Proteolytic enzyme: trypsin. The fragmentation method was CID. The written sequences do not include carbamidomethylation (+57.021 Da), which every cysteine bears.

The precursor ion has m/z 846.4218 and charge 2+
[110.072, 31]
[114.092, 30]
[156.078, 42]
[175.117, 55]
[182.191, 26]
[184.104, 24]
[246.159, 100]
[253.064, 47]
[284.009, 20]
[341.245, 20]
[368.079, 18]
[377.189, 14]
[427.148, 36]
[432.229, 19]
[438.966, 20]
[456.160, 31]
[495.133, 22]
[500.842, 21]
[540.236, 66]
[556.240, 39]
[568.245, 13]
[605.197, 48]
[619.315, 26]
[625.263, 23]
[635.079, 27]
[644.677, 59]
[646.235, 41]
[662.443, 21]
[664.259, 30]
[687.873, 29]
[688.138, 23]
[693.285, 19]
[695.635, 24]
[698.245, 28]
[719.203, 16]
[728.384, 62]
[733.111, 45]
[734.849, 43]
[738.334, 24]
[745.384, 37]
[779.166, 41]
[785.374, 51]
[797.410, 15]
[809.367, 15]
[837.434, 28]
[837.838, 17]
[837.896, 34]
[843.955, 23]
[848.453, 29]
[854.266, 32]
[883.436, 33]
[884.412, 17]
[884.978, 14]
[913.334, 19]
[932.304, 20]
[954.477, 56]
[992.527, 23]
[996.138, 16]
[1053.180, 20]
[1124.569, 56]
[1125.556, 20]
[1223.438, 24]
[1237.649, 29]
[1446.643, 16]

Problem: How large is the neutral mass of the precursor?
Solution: It is 1690.829 Da, since (m/z − 1.00728) × 2 gives that value.

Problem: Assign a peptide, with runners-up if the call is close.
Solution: SDDHIGIASAGHVADAR (prob. 0.90)

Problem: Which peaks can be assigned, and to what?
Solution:
110.072	imm(H)
175.117	y1
246.159	y2
540.236	a5
568.245	b5
625.263	b6
687.873	y14++
738.334	b7
745.384	y15++
809.367	b8
837.896	precursor-NH3++
883.436	y9
954.477	y10
1124.569	y12
1237.649	y13
1446.643	b15

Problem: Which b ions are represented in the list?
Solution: b5, b6, b7, b8 and b15.

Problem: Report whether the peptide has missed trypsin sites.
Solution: Zero missed sites.

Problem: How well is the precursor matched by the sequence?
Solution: With a calculated m/z of 846.4084, the error comes to +15.8 ppm.

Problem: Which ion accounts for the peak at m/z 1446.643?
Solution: The ion at m/z 1446.643 is b15, corresponding to the first 15 residues (SDDHIGIASAGHVAD), charge 1+.